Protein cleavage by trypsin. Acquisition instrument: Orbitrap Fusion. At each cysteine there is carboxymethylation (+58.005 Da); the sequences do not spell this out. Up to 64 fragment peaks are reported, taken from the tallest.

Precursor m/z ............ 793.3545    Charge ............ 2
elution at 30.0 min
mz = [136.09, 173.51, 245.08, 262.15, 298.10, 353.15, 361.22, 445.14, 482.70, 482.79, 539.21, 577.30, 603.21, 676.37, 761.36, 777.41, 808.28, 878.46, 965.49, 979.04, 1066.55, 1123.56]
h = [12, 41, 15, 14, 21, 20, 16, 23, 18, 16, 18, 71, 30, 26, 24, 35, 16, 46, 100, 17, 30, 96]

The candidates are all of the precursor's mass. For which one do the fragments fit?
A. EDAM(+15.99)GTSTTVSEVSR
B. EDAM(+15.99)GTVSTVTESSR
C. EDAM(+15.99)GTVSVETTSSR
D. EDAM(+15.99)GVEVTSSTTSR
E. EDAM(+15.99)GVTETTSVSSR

A, namely EDAM(+15.99)GTSTTVSEVSR. b and y ions matched: 10 for A, 5 for B, 5 for C, 4 for D and 4 for E.

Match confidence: 99%
Peak labels: 262.15 [y2], 361.22 [y3], 577.30 [y5], 676.37 [y6], 777.41 [y7], 878.46 [y8], 965.49 [y9], 1066.55 [y10], 1123.56 [y11], 245.08 [b2], 298.10 [b3-H2O], 445.14 [b4-H2O], 603.21 [b6-H2O], 761.36 [precursor-CH4SO++]